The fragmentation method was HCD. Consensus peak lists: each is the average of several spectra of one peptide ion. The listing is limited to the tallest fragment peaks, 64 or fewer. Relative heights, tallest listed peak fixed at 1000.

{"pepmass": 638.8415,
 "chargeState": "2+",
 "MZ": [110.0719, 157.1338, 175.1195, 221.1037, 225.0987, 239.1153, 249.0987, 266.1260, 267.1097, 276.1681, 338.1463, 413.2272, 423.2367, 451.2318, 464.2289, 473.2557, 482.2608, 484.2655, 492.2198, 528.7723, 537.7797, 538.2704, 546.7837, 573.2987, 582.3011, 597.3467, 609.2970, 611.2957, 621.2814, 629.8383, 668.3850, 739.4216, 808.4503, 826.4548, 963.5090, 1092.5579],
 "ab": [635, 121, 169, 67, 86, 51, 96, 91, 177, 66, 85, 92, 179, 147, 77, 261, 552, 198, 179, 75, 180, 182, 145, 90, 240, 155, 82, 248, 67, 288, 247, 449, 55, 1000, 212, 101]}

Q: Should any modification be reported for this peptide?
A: No, nothing to report.

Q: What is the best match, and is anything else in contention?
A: {"IAEHSAALAHTR": "99%"}

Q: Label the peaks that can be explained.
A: 110.0719 [immonium H], 157.1338 [a2+], 175.1195 [y1+], 221.1037 [int. HT-H2O], 225.0987 [int. HS], 239.1153 [int. HT], 249.0987 [int. EH-H2O], 267.1097 [int. EH], 276.1681 [y2+], 338.1463 [int. AEH], 413.2272 [y3+], 423.2367 [a4+], 451.2318 [b4+], 473.2557 [y9-H2O++], 482.2608 [y9++], 484.2655 [y4+], 537.7797 [y10-H2O++], 538.2704 [b5+], 546.7837 [y10++], 573.2987 [y11-H2O++], 582.3011 [y11++], 597.3467 [y5+], 609.2970 [b6+], 629.8383 [precursor-H2O++], 668.3850 [y6+], 739.4216 [y7+], 808.4503 [y8-H2O+], 826.4548 [y8+], 963.5090 [y9+], 1092.5579 [y10+]

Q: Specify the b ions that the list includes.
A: b4, b5 and b6.

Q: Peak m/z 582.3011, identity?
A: The identity of the m/z 582.3011 peak is y11++: the last 11 residues (AEHSAALAHTR), charge 2+.

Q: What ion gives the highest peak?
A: The ion at m/z 826.4548 is y8+, corresponding to the last 8 residues (SAALAHTR), charge 1+.